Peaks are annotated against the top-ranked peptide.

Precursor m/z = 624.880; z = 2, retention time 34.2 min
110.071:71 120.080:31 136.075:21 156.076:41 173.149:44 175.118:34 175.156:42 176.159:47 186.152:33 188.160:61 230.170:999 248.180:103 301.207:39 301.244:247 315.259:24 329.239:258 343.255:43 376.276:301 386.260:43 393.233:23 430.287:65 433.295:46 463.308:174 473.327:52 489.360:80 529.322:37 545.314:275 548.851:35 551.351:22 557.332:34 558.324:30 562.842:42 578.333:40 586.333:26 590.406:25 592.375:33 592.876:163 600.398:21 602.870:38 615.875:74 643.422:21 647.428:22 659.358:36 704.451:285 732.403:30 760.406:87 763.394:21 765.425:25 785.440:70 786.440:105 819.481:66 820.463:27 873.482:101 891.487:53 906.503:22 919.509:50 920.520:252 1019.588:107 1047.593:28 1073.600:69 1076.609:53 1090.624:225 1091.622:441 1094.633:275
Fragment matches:
- 376.276: y1
- 489.360: y2
- 590.406: y3
- 647.428: y4
- 704.451: y5
- 819.481: y6
- 920.520: y7
- 329.239: b1
- 430.287: b2
- 545.314: b3
- 659.358: b5
- 760.406: b6
- 873.482: b7
- 301.244: a1
- 615.875: p-H2O(2+)
- 230.170: intact tag
Putative peptide: (tmt)-VTDGGTIK(tmt)
Reliability: confident, 99%
Elemental formula: C49[13C]8H99N11[15N]2O17 | Cleavages seen: 7 of 7 | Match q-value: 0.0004

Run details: The study covers Homo sapiens and Mus musculus. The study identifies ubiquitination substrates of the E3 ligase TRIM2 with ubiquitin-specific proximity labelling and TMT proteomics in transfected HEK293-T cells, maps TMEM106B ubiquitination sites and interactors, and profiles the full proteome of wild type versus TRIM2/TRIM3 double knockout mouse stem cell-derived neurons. The sample: method: TMT isobaric labelling, high pH reversed-phase fractionation, nanoLC-MS/MS DDA; fraction: fraction 11. Proteins were proteolysed with trypsin. Fragmentation type: HCD.